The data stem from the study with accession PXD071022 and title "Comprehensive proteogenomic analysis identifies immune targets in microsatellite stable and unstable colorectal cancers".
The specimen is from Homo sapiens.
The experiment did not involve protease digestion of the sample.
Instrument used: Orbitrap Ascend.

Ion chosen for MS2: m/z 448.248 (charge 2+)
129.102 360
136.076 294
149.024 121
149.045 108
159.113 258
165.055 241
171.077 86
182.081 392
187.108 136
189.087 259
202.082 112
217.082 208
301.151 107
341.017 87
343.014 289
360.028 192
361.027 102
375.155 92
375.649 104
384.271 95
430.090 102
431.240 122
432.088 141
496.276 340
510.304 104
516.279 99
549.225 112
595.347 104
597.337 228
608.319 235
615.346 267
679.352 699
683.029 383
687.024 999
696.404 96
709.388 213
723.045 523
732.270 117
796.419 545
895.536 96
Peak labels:
| m/z | ion |
|---|---|
| 182.081 | y1 |
| 496.276 | y4 |
| 595.347 | y5 |
| 709.388 | y6 |
| 796.419 | y7 |
| 187.108 | b2 |
| 301.151 | b3 |
| 615.346 | b6 |
| 510.304 | b5-H2O |
| 597.337 | b6-H2O |
| 696.404 | b7-H2O |
| 159.113 | a2 |
| 136.076 | Imm-Y |
Top candidate: VSNVKSVY
Chance of being right: 0.99
Runners-up: none
PTMs: none; Monoisotopic mass: 894.4811 Da; Intensity explained: 34%; Bond coverage: 6 of 7; From protein: DNA replication licensing factor MCM4 (MCM4, P33991); Location: 405-412; Neutral mass: 894.481 Da